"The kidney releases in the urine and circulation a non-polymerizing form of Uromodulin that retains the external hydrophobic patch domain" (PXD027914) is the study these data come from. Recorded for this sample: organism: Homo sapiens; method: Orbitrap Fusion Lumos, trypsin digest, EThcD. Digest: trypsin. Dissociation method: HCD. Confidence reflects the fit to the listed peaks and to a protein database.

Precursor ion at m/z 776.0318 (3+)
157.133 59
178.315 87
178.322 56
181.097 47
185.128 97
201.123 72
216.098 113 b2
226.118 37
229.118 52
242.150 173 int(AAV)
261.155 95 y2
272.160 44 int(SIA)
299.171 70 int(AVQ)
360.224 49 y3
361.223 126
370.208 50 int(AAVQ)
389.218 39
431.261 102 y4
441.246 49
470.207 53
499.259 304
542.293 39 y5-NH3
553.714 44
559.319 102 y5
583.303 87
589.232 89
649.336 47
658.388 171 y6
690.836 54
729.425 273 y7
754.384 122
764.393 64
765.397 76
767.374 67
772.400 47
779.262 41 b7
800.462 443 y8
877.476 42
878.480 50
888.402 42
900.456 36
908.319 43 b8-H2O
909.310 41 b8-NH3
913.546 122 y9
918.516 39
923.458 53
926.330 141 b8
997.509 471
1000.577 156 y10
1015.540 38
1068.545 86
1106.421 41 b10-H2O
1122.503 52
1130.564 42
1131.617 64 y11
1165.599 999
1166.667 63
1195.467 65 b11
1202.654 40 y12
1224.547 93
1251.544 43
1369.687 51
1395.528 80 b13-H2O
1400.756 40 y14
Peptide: SQSSNDC(cam)FPTAMSIAAVQAVNK
How sure: high
Modifications: carbamidomethylation on C7
Formula: C96H156N28O35S2
Precursor error: +0.3 ppm
Backbone bonds with an ion: 14 of 21
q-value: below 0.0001
Neutral mass: 2325.074 Da